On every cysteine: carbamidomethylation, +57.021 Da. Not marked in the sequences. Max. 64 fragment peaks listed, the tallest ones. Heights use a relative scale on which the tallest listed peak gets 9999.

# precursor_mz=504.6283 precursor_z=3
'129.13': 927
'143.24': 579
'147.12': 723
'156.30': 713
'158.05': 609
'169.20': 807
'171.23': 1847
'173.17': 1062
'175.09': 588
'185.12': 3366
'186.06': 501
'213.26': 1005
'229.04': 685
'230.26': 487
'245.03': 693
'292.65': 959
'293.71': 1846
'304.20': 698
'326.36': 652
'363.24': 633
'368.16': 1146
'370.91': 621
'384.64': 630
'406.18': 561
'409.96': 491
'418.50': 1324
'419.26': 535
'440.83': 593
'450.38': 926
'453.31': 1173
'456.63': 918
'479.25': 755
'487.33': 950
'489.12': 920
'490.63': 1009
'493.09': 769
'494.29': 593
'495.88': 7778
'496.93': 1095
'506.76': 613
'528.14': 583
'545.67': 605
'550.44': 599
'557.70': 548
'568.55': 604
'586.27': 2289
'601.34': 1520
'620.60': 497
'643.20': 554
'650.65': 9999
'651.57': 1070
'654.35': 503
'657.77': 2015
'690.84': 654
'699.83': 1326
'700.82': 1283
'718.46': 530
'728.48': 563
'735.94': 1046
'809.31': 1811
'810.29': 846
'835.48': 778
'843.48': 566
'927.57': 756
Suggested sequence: LVAERPFLPAATAR
Match confidence: 0.99
Other possibilities: n/a
Elemental formula: C69H114N20O18
Theoretical neutral mass: 1510.8620 Da
Precursor mass error: +0.7 ppm
Bond coverage: 6 of 13
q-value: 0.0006
Precursor neutral mass: 1510.863 Da
Residues the ladder does not order: L1-V2, A3-E4, R5-L8, A11-A13
Fragment matches: 175.09 -> y1, 185.12 -> a2, 213.26 -> b2, 293.71 -> y6++, 418.50 -> y4, 489.12 -> y5, 550.44 -> y10++, 586.27 -> y6, 650.65 -> y12++

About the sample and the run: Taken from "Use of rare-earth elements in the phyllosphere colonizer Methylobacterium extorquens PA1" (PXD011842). Sample from Methylorubrum extorquens PA1. Protease used: trypsin. Fragmentation: HCD; instrument: Orbitrap Fusion. Fragment tolerance: 0.5 m/z.